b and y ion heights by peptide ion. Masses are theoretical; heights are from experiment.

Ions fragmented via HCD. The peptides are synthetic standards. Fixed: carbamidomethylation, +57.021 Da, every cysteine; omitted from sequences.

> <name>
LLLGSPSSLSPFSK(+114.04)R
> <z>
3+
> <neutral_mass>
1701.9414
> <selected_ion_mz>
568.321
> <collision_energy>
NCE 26
m/z, intensity [%], label
175.119, 2, y1
227.175, 59, b2
340.259, 6, b3
374.709, 45, y5 2+
397.281, 1, b4
417.257, 2, y2
418.225, 14, y6 2+
484.313, 3, b5
504.289, 7, y3
610.325, 53, y10 2+
651.357, 7, y4
653.841, 14, y11 2+
682.352, 33, y12 2+
738.894, 100, y13 2+
748.410, 55, y5
755.430, 6, b8
795.436, 9, y14 2+
835.442, 23, y6
868.514, 3, b9
948.526, 4, y7
955.546, 2, b10
1035.558, 3, y8
1122.590, 2, y9
1219.643, 2, y10
END

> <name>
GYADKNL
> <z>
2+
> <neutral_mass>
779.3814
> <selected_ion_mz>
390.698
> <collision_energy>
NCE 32
m/z, intensity [%], label
132.102, 18, y1
221.092, 82, b2
245.137, 6, y4 2+
246.145, 26, y2
292.129, 9, b3
374.240, 58, y3
489.267, 37, y4
560.304, 100, y5
649.294, 17, b6
END

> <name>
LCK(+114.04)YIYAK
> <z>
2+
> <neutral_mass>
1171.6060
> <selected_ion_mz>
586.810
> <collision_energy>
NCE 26
m/z, intensity [%], label
147.113, 23, y1
218.150, 26, y2
274.122, 33, b2
340.165, 1, b4 2+
381.213, 41, y3
450.253, 4, y6 2+
494.297, 15, y4
513.758, 1, b7 2+
516.260, 17, b3
530.268, 100, y7 2+
657.361, 40, y5
679.323, 13, b4
792.407, 18, b5
899.499, 84, y6
955.471, 14, b6
1026.508, 13, b7
1059.529, 28, y7
END

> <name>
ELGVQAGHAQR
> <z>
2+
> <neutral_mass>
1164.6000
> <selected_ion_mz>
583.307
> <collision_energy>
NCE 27
m/z, intensity [%], label
175.119, 11, y1
243.134, 17, b2
300.155, 32, b3
303.178, 10, y2
374.215, 15, y3
384.199, 19, y7 2+
399.224, 15, b4
433.733, 21, y8 2+
462.244, 83, y9 2+
511.274, 15, y4
518.786, 23, y10 2+
568.295, 70, y5
639.332, 69, y6
767.391, 100, y7
923.481, 59, y9
END

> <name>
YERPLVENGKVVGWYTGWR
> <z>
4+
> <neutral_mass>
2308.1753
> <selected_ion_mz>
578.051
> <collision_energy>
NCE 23
m/z, intensity [%], label
175.119, 4, y1
260.137, 19, y4 2+
293.113, 4, b2
330.179, 2, b5 2+
341.669, 21, y5 2+
361.198, 6, y2
379.713, 11, b6 2+
418.220, 45, y3
444.235, 13, b7 2+
449.214, 9, b3
501.256, 4, b8 2+
519.267, 100, y4
543.291, 17, b14 3+
562.288, 4, y9 2+
588.646, 11, y15 3+
597.646, 4, b15 3+
626.335, 4, y10 2+
631.328, 11, b16 3+
643.349, 4, b11 2+
654.846, 6, y11 2+
659.351, 23, b5
673.030, 6, y17 3+
682.331, 30, y5
692.883, 6, b12 2+
711.867, 15, y12 2+
712.362, 21, b18 3+
716.045, 4, y18 3+
721.394, 28, b13 2+
758.420, 21, b6
776.389, 21, y13 2+
814.433, 72, b14 2+
882.465, 2, y15 2+
887.462, 9, b7
895.965, 23, b15 2+
925.432, 6, y7
END

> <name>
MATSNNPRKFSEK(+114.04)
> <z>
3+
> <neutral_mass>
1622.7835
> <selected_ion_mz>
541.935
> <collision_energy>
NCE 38
m/z, intensity [%], label
203.085, 48, b2
261.156, 73, y1
304.133, 6, b3
390.198, 8, y2
477.230, 19, y3
503.277, 10, y7 2+
560.299, 17, y8 2+
617.320, 21, y9 2+
624.299, 10, y4
660.836, 46, y10 2+
711.360, 100, y11 2+
746.879, 94, y12 2+
752.394, 8, y5
908.495, 3, y6
1005.548, 47, y7
1119.591, 14, y8
1233.633, 13, y9
1320.666, 7, y10
END

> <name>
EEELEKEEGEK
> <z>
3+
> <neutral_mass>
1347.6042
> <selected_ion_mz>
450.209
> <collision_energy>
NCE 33
m/z, intensity [%], label
147.113, 97, y1
259.092, 22, b2
276.155, 12, y2
333.177, 88, y3
360.182, 74, y6 2+
388.135, 3, b3
424.703, 45, y7 2+
444.203, 69, b7 2+
462.219, 59, y4
481.245, 100, y8 2+
545.767, 50, y9 2+
591.262, 95, y5
610.288, 12, y10 2+
719.357, 72, y6
758.357, 3, b6
848.400, 45, y7
961.484, 7, y8
END

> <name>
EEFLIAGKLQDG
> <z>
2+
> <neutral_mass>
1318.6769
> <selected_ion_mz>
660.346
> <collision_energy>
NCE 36
m/z, intensity [%], label
191.066, 6, y2
259.092, 100, b2
319.125, 11, y3
406.161, 51, b3
432.209, 6, y4
519.245, 10, b4
560.304, 12, y5
617.325, 33, y6
632.329, 1, b5
688.362, 47, y7
801.446, 20, y8
914.531, 5, y9
1001.567, 1, b9
1061.599, 2, y10
END